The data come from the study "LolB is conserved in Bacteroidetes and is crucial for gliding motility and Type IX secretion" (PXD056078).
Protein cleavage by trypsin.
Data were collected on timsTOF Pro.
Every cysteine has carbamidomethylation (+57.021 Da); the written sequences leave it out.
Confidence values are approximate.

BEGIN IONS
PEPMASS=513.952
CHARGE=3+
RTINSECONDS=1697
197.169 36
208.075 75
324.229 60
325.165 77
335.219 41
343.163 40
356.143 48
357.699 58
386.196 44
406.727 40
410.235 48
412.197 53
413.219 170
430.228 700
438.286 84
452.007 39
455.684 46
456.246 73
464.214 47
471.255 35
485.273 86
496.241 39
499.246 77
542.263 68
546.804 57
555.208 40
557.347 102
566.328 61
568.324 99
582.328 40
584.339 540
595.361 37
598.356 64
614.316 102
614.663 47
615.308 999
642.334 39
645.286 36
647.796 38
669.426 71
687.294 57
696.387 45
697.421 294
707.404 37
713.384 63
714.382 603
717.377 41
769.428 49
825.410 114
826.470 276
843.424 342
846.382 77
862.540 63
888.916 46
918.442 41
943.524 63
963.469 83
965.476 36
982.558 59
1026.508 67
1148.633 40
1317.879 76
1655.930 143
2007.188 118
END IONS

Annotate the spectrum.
{"615.308": "y6", "430.228": "y4", "714.382": "y7", "584.339": "b6", "843.424": "y8", "697.421": "b7", "826.470": "b8", "825.410": "y8-H2O", "614.316": "y12²⁺", "485.273": "b5", "669.426": "a7", "566.328": "b6-H2O", "982.558": "b10", "357.699": "y7²⁺", "546.804": "b11-H2O²⁺", "343.163": "internal-AGDV"}

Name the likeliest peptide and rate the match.
LKAGDVLEVGQPEGK
Posterior probability: 99%

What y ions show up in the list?
y4, y6, y7, y8 and y12.

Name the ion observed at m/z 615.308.
m/z 615.308 is y6: the last 6 residues (GQPEGK), charge 1+.

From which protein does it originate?
Ring-1,2-phenylacetyl-CoA epoxidase subunit PaaE (SAMN05444388_101898, A0A1M5HKE0), residues 88 to 102; number of other genes with the same peptide: 1.